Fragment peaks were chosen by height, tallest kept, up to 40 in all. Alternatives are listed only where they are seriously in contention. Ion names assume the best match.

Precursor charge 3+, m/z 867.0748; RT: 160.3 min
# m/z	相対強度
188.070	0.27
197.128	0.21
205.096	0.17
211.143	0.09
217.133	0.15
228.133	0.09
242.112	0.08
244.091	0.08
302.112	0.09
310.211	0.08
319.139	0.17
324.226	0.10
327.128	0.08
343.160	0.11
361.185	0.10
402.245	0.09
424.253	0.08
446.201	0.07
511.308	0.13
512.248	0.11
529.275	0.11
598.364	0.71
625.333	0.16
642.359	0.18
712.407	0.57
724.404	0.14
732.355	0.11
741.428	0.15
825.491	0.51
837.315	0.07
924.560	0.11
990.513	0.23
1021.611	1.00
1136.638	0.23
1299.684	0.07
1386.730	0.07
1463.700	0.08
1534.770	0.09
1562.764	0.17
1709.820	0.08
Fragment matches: 205.096 (y(1)), 319.139 (y(2)), 242.112 (b(3)), 446.201 (b(5)), 990.513 (b(9)), 1463.700 (b(13)), 732.355 (b(13)²⁺), 1562.764 (b(14)), 1709.820 (b(15)), 302.112 (y(2)-NH3), 1534.770 (a(14))
Proposed sequence: SGPFGQIFRPDNFVFGQSGAGNNW
Reliability: 0.90
Other contenders: none
Molecular formula: C119H163N33O34
Calculated mass: 2598.2040 Da
Mass error: -0.6 ppm
Matched intensity: 19%
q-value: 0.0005
Peptide ends: one end was not made by the enzyme
Residues the ladder does not order: S1-P3, F4-G5, Q6-R9, P10-F13, G16-N22

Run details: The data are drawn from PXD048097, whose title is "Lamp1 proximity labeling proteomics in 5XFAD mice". Species of origin: Mus musculus. Experimental condition: treatment: proximity labeling with Lamp1 bait. Proteins were digested with trypsin. The measurements used Q Exactive as the mass spectrometer and HCD for fragmentation.